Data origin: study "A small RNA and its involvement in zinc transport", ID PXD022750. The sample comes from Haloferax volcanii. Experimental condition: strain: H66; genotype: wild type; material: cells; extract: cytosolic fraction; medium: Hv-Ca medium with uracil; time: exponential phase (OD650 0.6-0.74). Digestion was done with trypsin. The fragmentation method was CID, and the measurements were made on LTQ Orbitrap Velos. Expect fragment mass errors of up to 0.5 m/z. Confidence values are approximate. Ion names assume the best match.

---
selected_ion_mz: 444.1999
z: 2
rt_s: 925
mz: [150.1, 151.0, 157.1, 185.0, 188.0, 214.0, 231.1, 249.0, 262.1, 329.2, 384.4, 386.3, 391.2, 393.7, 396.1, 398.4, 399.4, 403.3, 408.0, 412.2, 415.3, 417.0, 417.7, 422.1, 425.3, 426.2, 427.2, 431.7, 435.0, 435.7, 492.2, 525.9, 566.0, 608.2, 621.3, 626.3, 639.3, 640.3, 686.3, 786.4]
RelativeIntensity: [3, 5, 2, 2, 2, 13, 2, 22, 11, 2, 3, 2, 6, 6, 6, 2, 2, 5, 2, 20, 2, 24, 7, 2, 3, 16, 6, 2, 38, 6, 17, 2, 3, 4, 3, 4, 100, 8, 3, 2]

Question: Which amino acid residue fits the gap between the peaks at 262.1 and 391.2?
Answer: Between the peaks lies a gap of 129.1, matching glutamate (E), for which the residue mass is 129.0.

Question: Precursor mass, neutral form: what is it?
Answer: Taking the proton mass 1.00728 off the m/z and then multiplying by 2 gives 886.385 Da.

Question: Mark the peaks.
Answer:
mz,ion
262.1,y2
391.2,y3
492.2,y4
639.3,y5
393.7,y6^2
249.0,b2
396.1,b3
626.3,b5
621.3,y5-H2O
231.1,b2-H2O
608.2,b5-H2O
435.0,p-H2O^2
640.3,y5 isotope

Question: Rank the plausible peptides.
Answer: TM(ox)FTESR
Probability: 99%
Other candidates: -

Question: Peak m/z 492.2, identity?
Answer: At m/z 492.2 the ion is y4, which denotes the last 4 residues (TESR), charge 1+.